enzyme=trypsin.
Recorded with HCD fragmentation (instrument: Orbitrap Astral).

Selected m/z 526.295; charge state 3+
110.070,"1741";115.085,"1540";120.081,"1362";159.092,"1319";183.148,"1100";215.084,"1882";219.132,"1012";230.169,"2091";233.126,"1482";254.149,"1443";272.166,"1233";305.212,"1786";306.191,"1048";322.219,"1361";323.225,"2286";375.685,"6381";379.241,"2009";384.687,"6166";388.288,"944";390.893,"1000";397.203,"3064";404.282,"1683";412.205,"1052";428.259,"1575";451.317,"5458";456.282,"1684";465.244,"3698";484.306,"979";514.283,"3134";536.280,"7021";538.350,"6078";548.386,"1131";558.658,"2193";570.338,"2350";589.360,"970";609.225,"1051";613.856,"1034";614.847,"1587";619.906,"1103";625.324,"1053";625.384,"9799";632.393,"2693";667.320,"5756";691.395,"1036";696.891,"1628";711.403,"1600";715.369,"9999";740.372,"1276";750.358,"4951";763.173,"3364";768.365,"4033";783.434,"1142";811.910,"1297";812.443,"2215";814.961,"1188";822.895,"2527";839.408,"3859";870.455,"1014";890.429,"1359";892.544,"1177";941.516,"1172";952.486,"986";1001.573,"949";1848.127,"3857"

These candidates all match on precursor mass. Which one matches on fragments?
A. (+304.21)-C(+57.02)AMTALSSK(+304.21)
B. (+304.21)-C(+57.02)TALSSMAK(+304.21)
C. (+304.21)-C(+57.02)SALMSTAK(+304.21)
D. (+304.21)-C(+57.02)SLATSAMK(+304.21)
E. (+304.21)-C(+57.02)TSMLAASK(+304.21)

A ((+304.21)-C(+57.02)AMTALSSK(+304.21)). Matched b and y ions per candidate: 9 for A, 2 for B, 2 for C, 2 for D and 3 for E.

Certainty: confident
Peak identities: 305.212 cleaved tag | 451.317 y1 | 465.244 b1 | 536.280 b2 | 538.350 y2 | 625.384 y3 | 667.320 b3 | 740.372 a4 | 750.358 b4-H2O | 768.365 b4 | 839.408 b5 | 892.544 y6-H2O | 952.486 b6